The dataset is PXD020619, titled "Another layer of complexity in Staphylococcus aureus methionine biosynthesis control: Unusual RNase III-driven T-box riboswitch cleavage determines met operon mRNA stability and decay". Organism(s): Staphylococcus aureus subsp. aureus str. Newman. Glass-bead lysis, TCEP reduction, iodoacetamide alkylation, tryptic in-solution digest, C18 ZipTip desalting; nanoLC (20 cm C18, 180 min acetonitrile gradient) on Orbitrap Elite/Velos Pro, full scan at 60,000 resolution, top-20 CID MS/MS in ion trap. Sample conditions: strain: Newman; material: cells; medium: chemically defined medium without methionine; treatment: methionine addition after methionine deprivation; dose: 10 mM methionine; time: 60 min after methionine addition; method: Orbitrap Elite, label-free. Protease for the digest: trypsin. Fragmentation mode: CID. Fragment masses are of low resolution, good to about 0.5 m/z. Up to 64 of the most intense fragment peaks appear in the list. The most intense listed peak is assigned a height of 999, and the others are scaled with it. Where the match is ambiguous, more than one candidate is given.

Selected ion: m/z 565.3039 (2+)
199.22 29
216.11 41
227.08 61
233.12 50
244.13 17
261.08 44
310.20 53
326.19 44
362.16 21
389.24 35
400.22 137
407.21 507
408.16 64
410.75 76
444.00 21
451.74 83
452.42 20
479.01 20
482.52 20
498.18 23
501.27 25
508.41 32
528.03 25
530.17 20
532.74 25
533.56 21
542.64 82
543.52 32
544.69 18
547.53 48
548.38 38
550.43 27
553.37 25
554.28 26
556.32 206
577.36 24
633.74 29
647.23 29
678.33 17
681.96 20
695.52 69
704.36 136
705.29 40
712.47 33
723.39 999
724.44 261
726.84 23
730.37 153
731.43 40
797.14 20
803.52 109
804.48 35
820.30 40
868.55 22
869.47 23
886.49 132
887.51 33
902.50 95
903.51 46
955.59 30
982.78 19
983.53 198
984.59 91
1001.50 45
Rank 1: [Carbamidomethyl]-SVRPPEPYK
Conf.: 70%
Other contenders: something unlisted (prob. 30%)
Annotation:
199.22 29 ?
216.11 41 a2+
227.08 61 ?
233.12 50 ?
244.13 17 b2+
261.08 44 ?
310.20 53 y2+
326.19 44 ?
362.16 21 ?
389.24 35 y3-H2O+
400.22 137 b3+
407.21 507 y3+
408.16 64 y3+ iso1
410.75 76 ?
444.00 21 ?
451.74 83 ?
452.42 20 ?
479.01 20 ?
482.52 20 ?
498.18 23 ?
501.27 25 ?
508.41 32 ?
528.03 25 ?
530.17 20 ?
532.74 25 ?
533.56 21 ?
542.64 82 ?
543.52 32 ?
544.69 18 ?
547.53 48 ?
548.38 38 ?
550.43 27 ?
553.37 25 ?
554.28 26 ?
556.32 206 parent-H2O++
577.36 24 b5-NH3+
633.74 29 ?
647.23 29 ?
678.33 17 ?
681.96 20 ?
695.52 69 ?
704.36 136 ?
705.29 40 ?
712.47 33 ?
723.39 999 b6+
724.44 261 b6+ iso1
726.84 23 ?
730.37 153 y6+
731.43 40 y6+ iso1
797.14 20 ?
803.52 109 b7-NH3+
804.48 35 b7-NH3+ iso1
820.30 40 ?
868.55 22 y7-H2O+
869.47 23 y7-NH3+
886.49 132 y7+
887.51 33 y7+ iso1
902.50 95 ?
903.51 46 ?
955.59 30 ?
982.78 19 ?
983.53 198 b8+
984.59 91 b8+ iso1
1001.50 45 ?